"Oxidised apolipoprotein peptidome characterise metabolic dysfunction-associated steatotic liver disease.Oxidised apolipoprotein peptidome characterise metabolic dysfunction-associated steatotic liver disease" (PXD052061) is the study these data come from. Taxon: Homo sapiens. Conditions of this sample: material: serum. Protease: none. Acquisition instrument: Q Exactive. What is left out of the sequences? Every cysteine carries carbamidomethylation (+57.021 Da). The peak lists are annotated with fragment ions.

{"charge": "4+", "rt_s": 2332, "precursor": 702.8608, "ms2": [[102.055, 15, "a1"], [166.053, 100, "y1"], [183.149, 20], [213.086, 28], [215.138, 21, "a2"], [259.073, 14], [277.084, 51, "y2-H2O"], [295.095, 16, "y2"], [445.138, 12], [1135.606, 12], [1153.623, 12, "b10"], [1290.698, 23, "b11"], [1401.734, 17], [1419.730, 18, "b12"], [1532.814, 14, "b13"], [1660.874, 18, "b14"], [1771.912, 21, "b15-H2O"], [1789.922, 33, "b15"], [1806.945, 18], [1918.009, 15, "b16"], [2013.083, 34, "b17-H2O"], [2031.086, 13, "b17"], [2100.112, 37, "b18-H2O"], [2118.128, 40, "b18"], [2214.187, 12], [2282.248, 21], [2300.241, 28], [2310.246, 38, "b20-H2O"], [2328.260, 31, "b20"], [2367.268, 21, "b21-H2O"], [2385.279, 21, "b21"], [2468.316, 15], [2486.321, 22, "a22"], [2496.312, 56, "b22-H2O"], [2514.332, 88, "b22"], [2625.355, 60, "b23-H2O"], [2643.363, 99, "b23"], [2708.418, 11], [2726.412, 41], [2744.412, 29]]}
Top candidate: ELQEGARQKLHELQEKLSPLGEEM[+15.9949]
Est. probability: 99%
Error: +0.6 ppm
Protein's organism: Homo sapiens
Neutral mass: 2807.414 Da